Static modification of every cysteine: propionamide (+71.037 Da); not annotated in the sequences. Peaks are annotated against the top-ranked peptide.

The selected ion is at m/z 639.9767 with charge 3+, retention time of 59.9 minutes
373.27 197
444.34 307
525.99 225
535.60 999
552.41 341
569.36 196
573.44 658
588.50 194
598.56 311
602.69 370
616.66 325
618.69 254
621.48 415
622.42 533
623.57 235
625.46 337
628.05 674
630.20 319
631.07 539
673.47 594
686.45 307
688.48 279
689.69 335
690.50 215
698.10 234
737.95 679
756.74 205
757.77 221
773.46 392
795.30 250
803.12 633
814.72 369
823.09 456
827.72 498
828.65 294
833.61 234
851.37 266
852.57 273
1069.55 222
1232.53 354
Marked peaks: {"373.27": "y3+", "444.34": "y4+", "535.60": "b9++ or y13+++", "569.36": "y14+++", "573.44": "y5+", "616.66": "b10++", "625.46": "y10++", "673.47": "b11++", "686.45": "y6+", "689.69": "y11++", "737.95": "b12++", "773.46": "b13++", "803.12": "y13++", "823.09": "b14++", "1069.55": "b9+", "1232.53": "b10+"}
Assignment: [Gln->pyro-Glu]-QTTPEEERDYLEAVVR
Confidence: 99%
Modified residues: cyclisation to pyroglutamate on the N-terminus; Monoisotopic mass: 1916.9116 Da; Explained intensity: 47%; Bonds covered: 10 of 15; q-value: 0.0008; Neutral mass: 1916.908 Da; Order not fixed by the main ion series: Q1-T2, P4-E5, E7-D9, V15-R16

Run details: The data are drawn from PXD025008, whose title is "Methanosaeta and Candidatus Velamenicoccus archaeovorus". Proteins were subjected to digestion with trypsin. MS instrument: LTQ Orbitrap Velos | fragmentation: CID. Low-resolution MS/MS; allow 0.5 m/z on fragment masses.